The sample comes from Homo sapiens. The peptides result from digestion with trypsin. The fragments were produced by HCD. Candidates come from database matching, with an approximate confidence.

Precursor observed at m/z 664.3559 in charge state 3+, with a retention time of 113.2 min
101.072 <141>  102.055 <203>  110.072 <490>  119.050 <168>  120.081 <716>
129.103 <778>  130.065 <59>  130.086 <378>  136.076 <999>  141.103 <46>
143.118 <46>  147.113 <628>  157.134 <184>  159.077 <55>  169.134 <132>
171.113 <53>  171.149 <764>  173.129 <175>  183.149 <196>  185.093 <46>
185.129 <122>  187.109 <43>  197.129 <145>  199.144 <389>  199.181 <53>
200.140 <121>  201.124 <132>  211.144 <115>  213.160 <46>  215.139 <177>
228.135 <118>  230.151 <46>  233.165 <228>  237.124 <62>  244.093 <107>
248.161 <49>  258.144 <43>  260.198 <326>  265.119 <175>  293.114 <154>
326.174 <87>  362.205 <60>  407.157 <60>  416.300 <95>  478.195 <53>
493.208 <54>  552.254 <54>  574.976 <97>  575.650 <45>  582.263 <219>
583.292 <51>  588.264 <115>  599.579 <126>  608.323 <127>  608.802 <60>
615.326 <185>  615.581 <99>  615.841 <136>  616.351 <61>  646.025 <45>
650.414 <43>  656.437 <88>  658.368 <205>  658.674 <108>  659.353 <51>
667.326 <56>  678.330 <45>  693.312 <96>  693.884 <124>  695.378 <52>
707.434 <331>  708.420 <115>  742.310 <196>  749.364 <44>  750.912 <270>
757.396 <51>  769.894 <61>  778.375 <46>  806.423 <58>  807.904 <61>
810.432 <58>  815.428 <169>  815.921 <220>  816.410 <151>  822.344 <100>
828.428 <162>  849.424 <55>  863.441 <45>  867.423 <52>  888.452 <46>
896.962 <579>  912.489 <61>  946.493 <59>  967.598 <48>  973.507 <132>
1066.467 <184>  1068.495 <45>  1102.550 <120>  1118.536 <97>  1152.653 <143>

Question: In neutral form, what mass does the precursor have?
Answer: The expression (m/z − 1.00728) × 3 evaluates to 1990.046 Da.

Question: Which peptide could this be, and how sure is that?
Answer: VVYENAYGQFIGPHRIK
Probability correct: 99%
Also possible: nothing close

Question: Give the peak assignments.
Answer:
* 147.113 = y1
* 260.198 = y2
* 416.300 = y3
* 650.414 = y5
* 707.434 = y6
* 967.598 = y8
* 1152.653 = y10
* 658.368 = y11^2+
* 693.884 = y12^2+
* 750.912 = y13^2+
* 815.428 = y14^2+
* 896.962 = y15^2+
* 946.493 = y16^2+
* 199.144 = b2
* 362.205 = b3
* 129.103 = y1-H2O
* 130.086 = y1-NH3
* 200.140 = y3-NH3^2+
* 806.423 = y14-H2O^2+
* 888.452 = y15-NH3^2+
* 588.264 = b5-NH3
* 171.149 = a2
* 658.674 = precursor-NH3^3+
* 143.118 = internal-IG-CO
* 171.113 = internal-IG
* 244.093 = internal-EN
* 265.119 = internal-YE-CO
* 293.114 = internal-YE
* 407.157 = internal-YEN
* 478.195 = internal-YENA
* 101.072 = immonium Q
* 102.055 = immonium E
* 110.072 = immonium H
* 120.081 = immonium F
* 136.076 = immonium Y

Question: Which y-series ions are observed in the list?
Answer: y1, y2, y3, y5, y6, y8, y10, y11, y12, y13, y14, y15 and y16.